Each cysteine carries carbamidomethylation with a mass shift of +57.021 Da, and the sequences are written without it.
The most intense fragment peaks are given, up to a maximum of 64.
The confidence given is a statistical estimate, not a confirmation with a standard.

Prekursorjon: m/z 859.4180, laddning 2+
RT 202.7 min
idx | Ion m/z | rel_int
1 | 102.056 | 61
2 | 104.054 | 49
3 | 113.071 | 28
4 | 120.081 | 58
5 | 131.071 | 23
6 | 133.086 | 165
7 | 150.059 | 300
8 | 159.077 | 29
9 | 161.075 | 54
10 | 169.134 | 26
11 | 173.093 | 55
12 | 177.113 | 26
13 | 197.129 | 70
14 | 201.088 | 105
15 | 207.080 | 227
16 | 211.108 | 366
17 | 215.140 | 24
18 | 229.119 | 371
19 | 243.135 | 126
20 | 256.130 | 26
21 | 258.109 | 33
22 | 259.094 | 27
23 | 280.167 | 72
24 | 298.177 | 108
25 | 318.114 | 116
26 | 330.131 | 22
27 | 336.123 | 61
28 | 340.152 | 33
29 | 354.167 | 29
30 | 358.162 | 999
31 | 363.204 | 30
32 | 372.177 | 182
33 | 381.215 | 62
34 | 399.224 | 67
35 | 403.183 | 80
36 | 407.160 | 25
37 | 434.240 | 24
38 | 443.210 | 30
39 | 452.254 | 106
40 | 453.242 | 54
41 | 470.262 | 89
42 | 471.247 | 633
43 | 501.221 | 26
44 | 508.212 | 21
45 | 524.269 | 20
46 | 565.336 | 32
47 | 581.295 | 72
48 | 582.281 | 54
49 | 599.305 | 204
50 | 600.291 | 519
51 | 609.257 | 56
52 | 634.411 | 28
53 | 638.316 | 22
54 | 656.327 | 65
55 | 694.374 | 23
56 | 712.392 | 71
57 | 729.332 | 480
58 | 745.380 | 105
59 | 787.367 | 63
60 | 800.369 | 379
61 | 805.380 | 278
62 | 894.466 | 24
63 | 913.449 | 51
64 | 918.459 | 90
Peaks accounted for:
- 150.059: y1
- 207.080: y2
- 336.123: y3
- 407.160: y4
- 508.212: y5
- 609.257: y6
- 805.380: y8
- 918.459: y9
- 229.119: b2
- 358.162: b3
- 471.247: b4
- 600.291: b5
- 729.332: b6
- 800.369: b7
- 913.449: b8
- 318.114: y3-H2O
- 787.367: y8-H2O
- 211.108: b2-H2O
- 340.152: b3-H2O
- 582.281: b5-H2O
- 102.056: a1
- 169.134: int PV-CO
- 173.093: int TA
- 197.129: int PV
- 201.088: int EA
- 215.140: int EL-CO
- 243.135: int EL
- 258.109: int AEG
- 259.094: int EE
- 280.167: int PVT-H2O
- 298.177: int PVT
- 330.131: int EEA
- 354.167: int ELE-H2O
- 372.177: int ELE
- 399.224: int PVTT
- 403.183: int TTAE
- 470.262: int PVTTA
- 501.221: int ELEE
- 599.305: int PVTTAE
- 104.054: Imm-M
Leading candidate: (+42.01)-SVELEEALPVTTAEGM, probability 99%
Monoisotopic mass: 1716.8128 Da
Mass error: +5.0 ppm
Matched intensity: 85%
Species: Homo sapiens

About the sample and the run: The specimen is from Homo sapiens. Fragmentation used: HCD.